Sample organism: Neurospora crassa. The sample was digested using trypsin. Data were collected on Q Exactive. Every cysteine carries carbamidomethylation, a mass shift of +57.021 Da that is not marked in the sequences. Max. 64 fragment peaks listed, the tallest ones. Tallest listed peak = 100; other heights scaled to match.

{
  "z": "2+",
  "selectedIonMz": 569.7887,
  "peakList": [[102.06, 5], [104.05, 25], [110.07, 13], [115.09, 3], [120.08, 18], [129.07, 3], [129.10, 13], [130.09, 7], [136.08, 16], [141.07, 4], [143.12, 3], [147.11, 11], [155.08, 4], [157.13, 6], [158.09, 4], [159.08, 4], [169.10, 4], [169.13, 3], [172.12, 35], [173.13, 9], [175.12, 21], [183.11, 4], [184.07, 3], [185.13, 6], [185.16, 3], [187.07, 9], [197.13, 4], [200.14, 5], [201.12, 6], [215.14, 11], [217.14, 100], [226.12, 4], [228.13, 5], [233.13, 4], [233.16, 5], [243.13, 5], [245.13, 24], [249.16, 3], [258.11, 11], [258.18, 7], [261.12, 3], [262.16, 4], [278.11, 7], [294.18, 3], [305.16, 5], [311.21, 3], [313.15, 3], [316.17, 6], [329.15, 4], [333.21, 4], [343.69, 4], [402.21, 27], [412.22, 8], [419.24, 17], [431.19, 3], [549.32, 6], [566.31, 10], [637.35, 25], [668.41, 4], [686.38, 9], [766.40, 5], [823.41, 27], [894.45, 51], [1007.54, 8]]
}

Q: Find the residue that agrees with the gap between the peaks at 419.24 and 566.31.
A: The gap is 147.07, which matches phenylalanine (F), residue mass 147.07.

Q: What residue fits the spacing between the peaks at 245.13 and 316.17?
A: The interval measures 71.04 and matches alanine (A), residue mass 71.04.

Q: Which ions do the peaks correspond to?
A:
  175.12 y1
  419.24 y3
  566.31 y4
  637.35 y5
  766.40 y6
  823.41 y7
  894.45 y8
  1007.54 y9
  245.13 b2
  316.17 b3
  158.09 y1-17
  305.16 y2-17
  402.21 y3-17
  217.14 a2
  129.07 internal-AG
  157.13 internal-LA-28
  159.08 internal-GE-28
  185.13 internal-LA
  187.07 internal-GE
  258.11 internal-AGE
  329.15 internal-AGEA
  102.06 imm(E)
  104.05 imm(M)
  120.08 imm(F)

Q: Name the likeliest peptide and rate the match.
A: MLAGEAFPFR (prob. 0.99)

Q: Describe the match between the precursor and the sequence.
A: By calculation the m/z is 569.7893, which means an error of -1.1 ppm.

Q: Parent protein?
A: Zinc finger protein zpr1 (NCU08507, Q7SC94), residues 172 to 181.

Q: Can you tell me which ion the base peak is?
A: m/z 217.14 = a2; the first 2 residues (ML), charge 1+, minus CO.

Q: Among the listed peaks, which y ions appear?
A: y1, y3, y4, y5, y6, y7, y8 and y9.